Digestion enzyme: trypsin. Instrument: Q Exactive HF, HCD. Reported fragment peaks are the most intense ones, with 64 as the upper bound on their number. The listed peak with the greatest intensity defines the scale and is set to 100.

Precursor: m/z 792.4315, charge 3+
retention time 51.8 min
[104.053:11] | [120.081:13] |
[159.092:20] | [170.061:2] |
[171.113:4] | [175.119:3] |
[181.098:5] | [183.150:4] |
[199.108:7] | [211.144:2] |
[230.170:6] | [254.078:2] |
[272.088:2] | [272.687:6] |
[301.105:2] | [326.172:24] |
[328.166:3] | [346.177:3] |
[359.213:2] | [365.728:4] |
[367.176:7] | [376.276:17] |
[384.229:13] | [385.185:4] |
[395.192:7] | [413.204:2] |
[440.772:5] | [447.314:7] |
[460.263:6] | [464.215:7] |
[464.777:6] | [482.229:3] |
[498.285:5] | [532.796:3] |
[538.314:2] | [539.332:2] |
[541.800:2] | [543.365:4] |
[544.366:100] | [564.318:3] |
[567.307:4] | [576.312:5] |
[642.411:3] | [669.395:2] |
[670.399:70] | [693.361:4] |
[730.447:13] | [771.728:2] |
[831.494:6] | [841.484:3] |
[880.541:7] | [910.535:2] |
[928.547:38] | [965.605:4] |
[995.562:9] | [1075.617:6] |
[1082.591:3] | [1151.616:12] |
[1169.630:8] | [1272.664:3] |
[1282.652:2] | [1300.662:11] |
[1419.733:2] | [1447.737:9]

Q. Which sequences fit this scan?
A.
- (tmt)-ETPLPIDSSMFPTWPAK(tmt) | almost certain

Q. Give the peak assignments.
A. 104.053: imm. M; 120.081: imm. F; 159.092: imm. W; 171.113: int(TP-CO); 181.098: int(TP-H2O); 183.150: int(PL-CO); 199.108: int(TP); 211.144: int(PL); 230.170: cleaved tag; 272.687: y3++; 326.172: int(PID); 328.166: int(FPT-H2O); 346.177: int(FPT); 359.213: b1; 365.728: y4++; 367.176: int(PTW-H2O); 376.276: y1; 385.185: int(PTW); 413.204: int(PIDS); 447.314: y2; 460.263: b2; 464.777: y6++; 538.314: y7++; 544.366: y3; 670.399: b4; 730.447: y4; 831.494: y5; 880.541: b6; 910.535: y6-H2O; 928.547: y6; 995.562: b7; 1075.617: y7; 1082.591: b8; 1151.616: b9-H2O; 1169.630: b9; 1282.652: b10-H2O; 1300.662: b10; 1419.733: a11; 1447.737: b11

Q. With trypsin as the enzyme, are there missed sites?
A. No, none.

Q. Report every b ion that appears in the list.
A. b1, b2, b4, b6, b7, b8, b9, b10 and b11.

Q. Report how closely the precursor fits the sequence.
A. Using the theoretical m/z of 792.4289, one obtains an error of +3.3 ppm.

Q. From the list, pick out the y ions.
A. y1, y2, y3, y4, y5, y6 and y7.